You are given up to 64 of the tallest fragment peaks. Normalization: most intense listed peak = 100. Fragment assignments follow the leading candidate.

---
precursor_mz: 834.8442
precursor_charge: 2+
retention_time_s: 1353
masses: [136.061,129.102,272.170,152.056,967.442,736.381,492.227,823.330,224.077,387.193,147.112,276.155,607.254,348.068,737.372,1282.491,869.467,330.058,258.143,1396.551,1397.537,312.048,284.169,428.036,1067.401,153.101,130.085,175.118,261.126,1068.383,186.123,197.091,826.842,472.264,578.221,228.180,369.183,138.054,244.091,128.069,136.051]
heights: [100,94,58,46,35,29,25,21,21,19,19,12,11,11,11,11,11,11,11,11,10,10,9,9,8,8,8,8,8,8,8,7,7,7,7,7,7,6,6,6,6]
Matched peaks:
- y1, 147.112
- y2, 276.155
- y4, 492.227
- y5, 607.254
- y7, 823.330
- y9, 1067.401
- y11, 1282.491
- y12, 1396.551
- b4, 387.193
- y1-H2O, 129.102
- y1-NH3, 130.085
- y2-H2O, 258.143
- b4-H2O, 369.183
Top hit: SGKNSQEDSEDSEEK
Posterior probability: 99%
PTMs: none; Calculated mass: 1667.6758 Da; Share of listed intensity explained: 35%; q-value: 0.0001

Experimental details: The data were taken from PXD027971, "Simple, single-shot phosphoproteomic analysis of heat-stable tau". The study's record names Macaca mulatta and Rattus norvegicus. Digestion enzyme: trypsin. Source instrument: Q Exactive.